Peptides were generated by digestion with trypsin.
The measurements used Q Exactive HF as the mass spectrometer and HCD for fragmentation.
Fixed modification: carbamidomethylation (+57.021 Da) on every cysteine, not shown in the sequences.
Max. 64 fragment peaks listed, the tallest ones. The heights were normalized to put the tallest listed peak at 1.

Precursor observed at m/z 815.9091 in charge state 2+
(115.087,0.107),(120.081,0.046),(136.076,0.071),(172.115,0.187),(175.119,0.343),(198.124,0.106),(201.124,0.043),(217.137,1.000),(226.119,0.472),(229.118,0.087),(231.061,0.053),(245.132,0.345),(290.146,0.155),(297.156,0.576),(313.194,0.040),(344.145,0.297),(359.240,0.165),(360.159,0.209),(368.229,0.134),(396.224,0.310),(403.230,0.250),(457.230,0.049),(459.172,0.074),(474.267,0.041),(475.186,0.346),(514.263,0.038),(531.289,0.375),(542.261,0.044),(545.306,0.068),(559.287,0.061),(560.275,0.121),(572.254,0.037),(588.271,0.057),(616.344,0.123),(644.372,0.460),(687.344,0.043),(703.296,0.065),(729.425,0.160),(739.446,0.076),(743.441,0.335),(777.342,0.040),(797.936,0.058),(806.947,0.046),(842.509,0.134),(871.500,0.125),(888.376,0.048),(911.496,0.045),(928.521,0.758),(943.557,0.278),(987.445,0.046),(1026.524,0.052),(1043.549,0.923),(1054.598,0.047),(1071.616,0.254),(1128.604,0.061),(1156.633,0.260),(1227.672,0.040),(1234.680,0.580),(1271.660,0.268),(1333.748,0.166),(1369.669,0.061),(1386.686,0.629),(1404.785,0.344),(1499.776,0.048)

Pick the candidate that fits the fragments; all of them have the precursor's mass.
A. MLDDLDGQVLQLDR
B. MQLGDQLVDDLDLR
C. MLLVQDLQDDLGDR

Answer: A (MLDDLDGQVLQLDR). Matched ions (b and y): 20 for A, 3 for B and 5 for C.

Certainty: secure
Fragment ions: 175.119 [y(1)]; 201.124 [internal LD-CO]; 217.137 [a(2)]; 229.118 [internal LD]; 231.061 [internal DD]; 245.132 [b(2)]; 290.146 [y(2)]; 344.145 [internal LDD]; 360.159 [b(3)]; 403.230 [y(3)]; 457.230 [internal LDDL]; 459.172 [internal DDLD]; 475.186 [b(4)]; 514.263 [y(4)-NH3]; 531.289 [y(4)]; 560.275 [a(5)]; 588.271 [b(5)]; 644.372 [y(5)]; 703.296 [b(6)]; 743.441 [y(6)]; 871.500 [y(7)]; 888.376 [b(8)]; 911.496 [y(8)-NH3]; 928.521 [y(8)]; 987.445 [b(9)]; 1026.524 [y(9)-NH3]; 1043.549 [y(9)]; 1156.633 [y(10)]; 1271.660 [y(11)]; 1369.669 [y(12)-NH3]; 1386.686 [y(12)]; 1499.776 [y(13)]